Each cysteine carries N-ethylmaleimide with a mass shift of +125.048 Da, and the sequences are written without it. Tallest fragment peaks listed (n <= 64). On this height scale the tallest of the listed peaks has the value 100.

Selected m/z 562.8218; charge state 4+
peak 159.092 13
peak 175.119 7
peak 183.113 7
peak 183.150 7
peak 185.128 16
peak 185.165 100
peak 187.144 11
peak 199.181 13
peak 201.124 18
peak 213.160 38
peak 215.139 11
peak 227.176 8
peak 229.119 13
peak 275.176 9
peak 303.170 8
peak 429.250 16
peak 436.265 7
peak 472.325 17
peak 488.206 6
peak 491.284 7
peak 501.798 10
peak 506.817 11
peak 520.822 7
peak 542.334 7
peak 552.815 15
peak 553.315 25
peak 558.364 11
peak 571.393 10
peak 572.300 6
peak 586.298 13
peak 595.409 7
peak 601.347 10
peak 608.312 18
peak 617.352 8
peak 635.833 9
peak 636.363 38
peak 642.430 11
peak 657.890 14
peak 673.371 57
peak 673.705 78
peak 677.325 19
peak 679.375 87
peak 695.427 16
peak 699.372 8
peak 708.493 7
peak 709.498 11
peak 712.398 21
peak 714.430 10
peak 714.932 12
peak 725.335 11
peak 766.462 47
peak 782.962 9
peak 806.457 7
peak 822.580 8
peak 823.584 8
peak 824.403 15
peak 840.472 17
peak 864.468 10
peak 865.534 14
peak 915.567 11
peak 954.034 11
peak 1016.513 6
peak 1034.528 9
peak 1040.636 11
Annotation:
mz,ion
185.128,y1 +R[+10.0083]
558.364,y4 +LFI
695.427,y5 +H
766.462,y6 +A
865.534,y7 +V
501.798,y8^2+ +H
601.347,y10^2+ +AQ
657.890,y11^2+ +L
714.430,y12^2+ +L
782.962,y13^2+ +H
840.472,y14^2+ +D
617.352,y16^3+ +GI
954.034,y17^2+ +G
636.363,y17^3+
679.375,y18^3+ +E
712.398,y19^3+ +V
213.160,b2 +LV
185.165,a2
199.181,internal LL-28
201.124,internal VE-28
227.176,internal LL
229.119,internal VE
714.932,y12^2+ isotope
Candidate: LVEGGIDHLLAQHVAHLFIR[+10.0083]
Est. probability: 0.99
Also possible: none
PTMs: a heavy SILAC label on R20 | Elemental formula: C97[13C]6H164N26[15N]4O26 | Theoretical neutral mass: 2247.2516 Da | Precursor mass error: +2.9 ppm | Matched intensity: 50% | Bond coverage: 15 of 19 | Residues the ladder does not order: G5-I6, A11-Q12, L17-I19

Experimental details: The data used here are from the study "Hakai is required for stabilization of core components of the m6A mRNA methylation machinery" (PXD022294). The origin of the sample is Drosophila melanogaster. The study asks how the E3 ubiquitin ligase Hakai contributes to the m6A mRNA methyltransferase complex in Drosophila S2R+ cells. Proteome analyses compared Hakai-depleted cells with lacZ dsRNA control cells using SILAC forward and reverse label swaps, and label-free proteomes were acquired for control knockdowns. Sample conditions: strain: S2R+; material: cells; silac mix: Hakai knockdown (heavy) vs lacZ control knockdown (light), forward. The proteins had been digested by trypsin. Instrument = Q Exactive Plus; fragmentation = HCD.